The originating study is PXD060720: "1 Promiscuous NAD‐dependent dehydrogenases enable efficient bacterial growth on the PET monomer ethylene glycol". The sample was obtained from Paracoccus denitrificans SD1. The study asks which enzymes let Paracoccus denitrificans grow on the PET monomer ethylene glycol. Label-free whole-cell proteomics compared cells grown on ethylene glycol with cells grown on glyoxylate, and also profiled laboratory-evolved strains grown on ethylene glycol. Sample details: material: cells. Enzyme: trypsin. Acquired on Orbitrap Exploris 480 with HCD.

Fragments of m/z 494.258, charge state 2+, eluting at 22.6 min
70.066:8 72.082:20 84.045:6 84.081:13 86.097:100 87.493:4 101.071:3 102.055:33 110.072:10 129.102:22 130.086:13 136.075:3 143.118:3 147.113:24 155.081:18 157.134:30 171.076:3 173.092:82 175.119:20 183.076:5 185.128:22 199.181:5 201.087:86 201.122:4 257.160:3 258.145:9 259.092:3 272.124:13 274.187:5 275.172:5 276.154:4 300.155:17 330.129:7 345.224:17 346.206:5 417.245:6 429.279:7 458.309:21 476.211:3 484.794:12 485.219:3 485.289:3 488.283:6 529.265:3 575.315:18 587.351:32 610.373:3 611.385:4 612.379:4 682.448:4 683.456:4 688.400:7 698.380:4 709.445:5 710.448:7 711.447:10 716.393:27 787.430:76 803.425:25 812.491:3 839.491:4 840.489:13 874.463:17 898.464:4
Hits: {"AEAEEIAVR": 0.99}
Modifications: none; Intensity explained: 64%; Backbone bonds with an ion: 7 of 8; Protein: Amino acid ABC transporter ATP-binding protein, PAAT family (Pden_4861, A1BBM7); Protein's organism: Paracoccus denitrificans; Observed mass: 986.501 Da; Order taken from the database: A1-E2
Fragment matches:
ion	m/z
imm V	72.08
imm E-H2O	84.05
imm L/I	86.10
imm E	102.06
internal IA-CO	157.13
a2	173.09
y1	175.12
b2-H2O	183.08
internal IA	185.13
b2	201.09
y2-NH3	257.16
internal EE	259.09
b3	272.12
y2	274.19
internal EAE	330.13
y3	345.22
y4	458.31
y5	587.35
y6-H2O	698.38
y6	716.39
y7	787.43
y8-H2O	898.46